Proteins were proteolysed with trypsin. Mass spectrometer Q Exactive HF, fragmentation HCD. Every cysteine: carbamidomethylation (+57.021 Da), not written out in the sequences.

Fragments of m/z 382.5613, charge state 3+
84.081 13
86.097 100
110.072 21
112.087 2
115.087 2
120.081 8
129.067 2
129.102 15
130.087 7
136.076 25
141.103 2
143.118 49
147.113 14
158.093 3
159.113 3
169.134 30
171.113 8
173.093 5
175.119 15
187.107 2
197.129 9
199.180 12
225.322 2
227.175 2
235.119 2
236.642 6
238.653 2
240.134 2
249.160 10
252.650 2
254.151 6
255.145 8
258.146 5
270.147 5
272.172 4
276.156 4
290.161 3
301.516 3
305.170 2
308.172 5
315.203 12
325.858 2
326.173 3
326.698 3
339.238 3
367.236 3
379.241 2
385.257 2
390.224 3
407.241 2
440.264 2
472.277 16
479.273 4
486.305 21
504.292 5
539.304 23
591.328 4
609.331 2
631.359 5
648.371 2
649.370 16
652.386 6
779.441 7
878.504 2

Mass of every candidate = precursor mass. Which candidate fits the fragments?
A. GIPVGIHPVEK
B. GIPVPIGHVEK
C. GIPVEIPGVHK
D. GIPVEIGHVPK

Candidate A, GIPVGIHPVEK. Ion matches (b and y): 11 for A, 7 for B, 7 for C and 6 for D.

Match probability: 0.99
Assigned peaks:
84.08: Imm-K-NH3
86.10: Imm-L/I
110.07: Imm-H
129.10: y1-H2O
130.09: y1-NH3
143.12: a2
147.11: y1
169.13: int PV-CO
171.11: b2
197.13: int PV
235.12: int HP
236.64: y4++
254.15: int PVG
258.15: y2-H2O
276.16: y2
305.17: y5++
308.17: int GIH
325.86: y9+++
326.17: int PVE
339.24: a4
367.24: b4
390.22: y7++
407.24: int VGIH
472.28: y4
504.29: int PVGIH
591.33: y5-H2O
609.33: y5
779.44: y7
878.50: y8